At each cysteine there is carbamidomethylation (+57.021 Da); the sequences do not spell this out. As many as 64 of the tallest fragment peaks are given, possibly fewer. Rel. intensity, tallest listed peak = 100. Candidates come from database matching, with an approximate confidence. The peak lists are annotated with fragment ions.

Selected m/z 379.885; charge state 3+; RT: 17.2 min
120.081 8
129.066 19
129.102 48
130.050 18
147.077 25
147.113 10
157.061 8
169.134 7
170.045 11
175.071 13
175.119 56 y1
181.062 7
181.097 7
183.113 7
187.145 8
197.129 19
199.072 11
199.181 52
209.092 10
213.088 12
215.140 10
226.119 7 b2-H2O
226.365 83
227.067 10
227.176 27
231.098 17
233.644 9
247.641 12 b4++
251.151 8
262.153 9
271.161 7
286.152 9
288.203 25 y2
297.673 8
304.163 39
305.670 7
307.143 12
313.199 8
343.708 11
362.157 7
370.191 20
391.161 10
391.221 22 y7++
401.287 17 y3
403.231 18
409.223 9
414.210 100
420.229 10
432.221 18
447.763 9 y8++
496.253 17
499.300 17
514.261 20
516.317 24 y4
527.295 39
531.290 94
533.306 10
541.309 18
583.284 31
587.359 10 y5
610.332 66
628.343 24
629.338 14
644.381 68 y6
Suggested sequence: DKIHGADIIR (prob. 0.99)
Molecular formula: C49H84N16O15
Calculated monoisotopic mass: 1136.6302 Da
Share of listed intensity explained: 18%
Cleavages seen: 8 of 9
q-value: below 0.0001
Protein: Synaptotagmin-like protein 2 (SYTL2, Q9HCH5)
Location: 64-73
Observed mass: 1136.633 Da
Order taken from the database: D1-K2

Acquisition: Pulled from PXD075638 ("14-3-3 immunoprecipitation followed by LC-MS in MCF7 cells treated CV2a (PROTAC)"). Taxon: Homo sapiens. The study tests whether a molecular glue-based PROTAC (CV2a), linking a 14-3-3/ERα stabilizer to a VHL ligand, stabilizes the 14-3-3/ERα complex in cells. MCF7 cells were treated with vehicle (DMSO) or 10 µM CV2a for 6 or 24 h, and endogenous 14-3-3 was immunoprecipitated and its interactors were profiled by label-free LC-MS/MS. Sample details: strain: MCF7; material: cells; extract: pan-14-3-3 immunoprecipitation. The proteins had been digested by trypsin. Measured on Orbitrap Exploris 480 (HCD).